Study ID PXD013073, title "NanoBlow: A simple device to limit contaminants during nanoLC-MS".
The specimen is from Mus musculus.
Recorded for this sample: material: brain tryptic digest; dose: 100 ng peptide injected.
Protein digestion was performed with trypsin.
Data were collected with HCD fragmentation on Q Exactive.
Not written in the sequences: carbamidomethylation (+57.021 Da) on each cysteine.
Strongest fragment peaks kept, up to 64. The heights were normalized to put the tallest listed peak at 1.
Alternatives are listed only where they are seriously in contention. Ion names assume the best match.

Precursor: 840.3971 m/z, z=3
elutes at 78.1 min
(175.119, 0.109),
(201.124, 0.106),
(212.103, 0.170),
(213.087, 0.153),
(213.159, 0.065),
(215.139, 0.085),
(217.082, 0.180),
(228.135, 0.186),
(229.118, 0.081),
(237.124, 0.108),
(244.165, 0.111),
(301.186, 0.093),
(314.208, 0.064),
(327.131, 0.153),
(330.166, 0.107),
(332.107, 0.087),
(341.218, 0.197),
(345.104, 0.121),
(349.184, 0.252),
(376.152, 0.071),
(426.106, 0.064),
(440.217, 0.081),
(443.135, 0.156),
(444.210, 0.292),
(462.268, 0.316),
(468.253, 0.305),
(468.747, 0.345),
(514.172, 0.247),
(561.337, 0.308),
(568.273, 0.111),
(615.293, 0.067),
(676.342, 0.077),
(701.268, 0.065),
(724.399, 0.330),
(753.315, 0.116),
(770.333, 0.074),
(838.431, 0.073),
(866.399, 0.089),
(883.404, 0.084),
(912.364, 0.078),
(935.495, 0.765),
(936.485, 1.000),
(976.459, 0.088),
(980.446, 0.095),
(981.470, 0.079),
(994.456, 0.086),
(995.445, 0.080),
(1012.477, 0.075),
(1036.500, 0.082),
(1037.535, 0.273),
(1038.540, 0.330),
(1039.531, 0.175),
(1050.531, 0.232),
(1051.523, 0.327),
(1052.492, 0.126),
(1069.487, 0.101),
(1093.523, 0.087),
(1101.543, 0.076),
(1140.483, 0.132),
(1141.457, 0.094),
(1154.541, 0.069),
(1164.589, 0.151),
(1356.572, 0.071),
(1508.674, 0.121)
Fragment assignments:
  935.495 y8
  724.399 y6
  462.268 y4
  561.337 y5
  468.253 y8^2+
  444.210 b4
  349.184 y3
  1050.531 y9
  217.082 b2
  327.131 NPD internal
  345.104 GGDD internal
  175.119 y1
  330.166 b3
  1069.487 b10
  866.399 b8-17
  994.456 b9-18
  440.217 DLNP internal
  770.333 b7
Sequences that fit:
#1 TDLNPDNLQ[Deamidated]GGDDLDPNYVLSSR | 0.50
#2 TDLNPDNLQGGDDLDPNYVLSSR selected as M+1 | 0.20
#3 TDLNPDNLQGGDDLDPN[Deamidated]YVLSSR | 0.15
From protein: Creatine kinase B-type (Ckb, Q04447)